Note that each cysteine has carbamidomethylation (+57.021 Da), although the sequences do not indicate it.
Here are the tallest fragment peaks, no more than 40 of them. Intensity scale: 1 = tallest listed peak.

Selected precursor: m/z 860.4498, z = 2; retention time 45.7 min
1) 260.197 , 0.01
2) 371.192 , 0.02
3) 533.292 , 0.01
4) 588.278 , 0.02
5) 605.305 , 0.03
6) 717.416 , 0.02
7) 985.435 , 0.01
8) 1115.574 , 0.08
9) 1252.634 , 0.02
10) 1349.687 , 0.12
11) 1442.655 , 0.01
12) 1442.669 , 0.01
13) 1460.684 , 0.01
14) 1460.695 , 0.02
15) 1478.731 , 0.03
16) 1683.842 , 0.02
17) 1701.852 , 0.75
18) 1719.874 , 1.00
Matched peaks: 260.197 [y2], 533.292 [y5], 717.416 [y7], 1115.574 [y10], 1252.634 [y11], 1349.687 [y12], 1478.731 [y13], 371.192 [b3], 605.305 [b5], 1460.684 [b13], 588.278 [b5-NH3], 1442.669 [b13-H2O], 1719.874 [p]
Best candidate: QLEPHPWDALSADLK
Chance of being right: 90%
Molecular formula: C78H118N20O24; Calculated mass: 1718.8628 Da; Mass error: +12.9 ppm; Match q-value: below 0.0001; Protein match: Small ribosomal subunit protein bS1 (D1631_12990, A0A3M7L991)

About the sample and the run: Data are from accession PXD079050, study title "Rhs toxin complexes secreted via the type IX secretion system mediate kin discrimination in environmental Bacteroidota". Sample origin: Chryseobacterium nematophagum. Sample details: material: culture supernatant (secreted proteins); genotype: wild type; time: overnight culture; extract: TCA precipitation. The digestion used trypsin. MS used: timsTOF HT.